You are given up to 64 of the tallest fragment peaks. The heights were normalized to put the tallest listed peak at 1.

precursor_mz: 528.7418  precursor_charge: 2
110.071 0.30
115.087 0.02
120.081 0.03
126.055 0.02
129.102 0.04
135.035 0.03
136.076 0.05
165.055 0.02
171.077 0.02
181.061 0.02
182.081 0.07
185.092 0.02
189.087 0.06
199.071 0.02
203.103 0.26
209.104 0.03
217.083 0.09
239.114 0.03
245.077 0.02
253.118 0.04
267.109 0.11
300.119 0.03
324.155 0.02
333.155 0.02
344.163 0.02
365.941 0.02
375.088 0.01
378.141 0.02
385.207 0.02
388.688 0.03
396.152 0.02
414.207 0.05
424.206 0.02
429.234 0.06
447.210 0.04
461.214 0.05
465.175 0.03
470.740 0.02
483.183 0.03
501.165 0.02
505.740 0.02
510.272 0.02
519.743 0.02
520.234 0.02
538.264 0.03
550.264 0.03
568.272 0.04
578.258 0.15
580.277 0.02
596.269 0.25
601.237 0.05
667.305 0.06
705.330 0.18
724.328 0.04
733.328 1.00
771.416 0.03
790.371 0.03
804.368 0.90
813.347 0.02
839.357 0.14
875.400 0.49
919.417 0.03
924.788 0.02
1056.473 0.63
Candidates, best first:
  HEESIHAAY, very high
Matched intensity: 77%
From protein: Phospholipase D1 (PLD1, Q13393)
Protein positions: 758-766
Taxon: Homo sapiens
Measured neutral mass: 1055.469 Da
Residues whose order the peaks leave open: none
What each peak is:
110.071 0.30 H immonium
115.087 0.02 n/a
120.081 0.03 n/a
126.055 0.02 n/a
129.102 0.04 n/a
135.035 0.03 n/a
136.076 0.05 Y immonium
165.055 0.02 n/a
171.077 0.02 n/a
181.061 0.02 n/a
182.081 0.07 y1
185.092 0.02 n/a
189.087 0.06 internal-ES-CO
199.071 0.02 internal-ES-H2O
203.103 0.26 n/a
209.104 0.03 internal-HA
217.083 0.09 internal-ES
239.114 0.03 a2
245.077 0.02 n/a
253.118 0.04 y2
267.109 0.11 b2
300.119 0.03 n/a
324.155 0.02 y3
333.155 0.02 n/a
344.163 0.02 n/a
365.941 0.02 n/a
375.088 0.01 n/a
378.141 0.02 b3-H2O
385.207 0.02 n/a
388.688 0.03 n/a
396.152 0.02 b3
414.207 0.05 n/a
424.206 0.02 n/a
429.234 0.06 n/a
447.210 0.04 n/a
461.214 0.05 y4
465.175 0.03 b4-H2O
470.740 0.02 n/a
483.183 0.03 b4
501.165 0.02 n/a
505.740 0.02 n/a
510.272 0.02 n/a
519.743 0.02 n/a
520.234 0.02 n/a
538.264 0.03 n/a
550.264 0.03 n/a
568.272 0.04 a5
578.258 0.15 b5-H2O
580.277 0.02 n/a
596.269 0.25 b5
601.237 0.05 n/a
667.305 0.06 n/a
705.330 0.18 a6
724.328 0.04 n/a
733.328 1.00 b6
771.416 0.03 n/a
790.371 0.03 y7
804.368 0.90 b7
813.347 0.02 n/a
839.357 0.14 n/a
875.400 0.49 b8
919.417 0.03 y8
924.788 0.02 n/a
1056.473 0.63 precursor

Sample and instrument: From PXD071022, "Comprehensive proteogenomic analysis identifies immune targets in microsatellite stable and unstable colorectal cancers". Taxon: Homo sapiens. Sample conditions: material: primary tumor tissue (large intestine); clinical group: colorectal adenocarcinoma; extract: HLA class I peptides (W6/32 immunoprecipitation). These are peptides measured without any protease digest. Acquired on Orbitrap Ascend.